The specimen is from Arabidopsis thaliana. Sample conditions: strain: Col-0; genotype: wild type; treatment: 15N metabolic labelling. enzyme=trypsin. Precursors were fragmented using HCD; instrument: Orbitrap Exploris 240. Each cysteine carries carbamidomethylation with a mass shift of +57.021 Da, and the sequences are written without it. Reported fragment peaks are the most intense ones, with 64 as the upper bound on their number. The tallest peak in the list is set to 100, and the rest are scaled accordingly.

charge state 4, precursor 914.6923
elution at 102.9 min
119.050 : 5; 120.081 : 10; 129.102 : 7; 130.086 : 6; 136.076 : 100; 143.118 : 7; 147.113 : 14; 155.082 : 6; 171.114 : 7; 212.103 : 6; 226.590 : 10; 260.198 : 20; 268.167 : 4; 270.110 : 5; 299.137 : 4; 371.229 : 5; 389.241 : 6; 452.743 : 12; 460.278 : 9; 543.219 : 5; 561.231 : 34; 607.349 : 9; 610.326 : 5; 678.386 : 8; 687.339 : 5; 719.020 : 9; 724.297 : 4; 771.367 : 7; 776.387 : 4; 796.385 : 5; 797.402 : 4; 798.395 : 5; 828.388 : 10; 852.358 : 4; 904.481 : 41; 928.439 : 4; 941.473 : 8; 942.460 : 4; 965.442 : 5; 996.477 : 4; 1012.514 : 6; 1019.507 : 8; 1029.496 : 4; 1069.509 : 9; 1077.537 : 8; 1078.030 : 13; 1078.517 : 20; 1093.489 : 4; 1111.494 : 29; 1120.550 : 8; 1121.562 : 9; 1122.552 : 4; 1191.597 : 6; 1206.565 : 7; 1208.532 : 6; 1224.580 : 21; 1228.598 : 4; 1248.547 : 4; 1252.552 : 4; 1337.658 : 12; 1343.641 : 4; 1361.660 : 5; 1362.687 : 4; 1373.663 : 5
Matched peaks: none
Best match: not identified
Precursor neutral mass: 3654.740 Da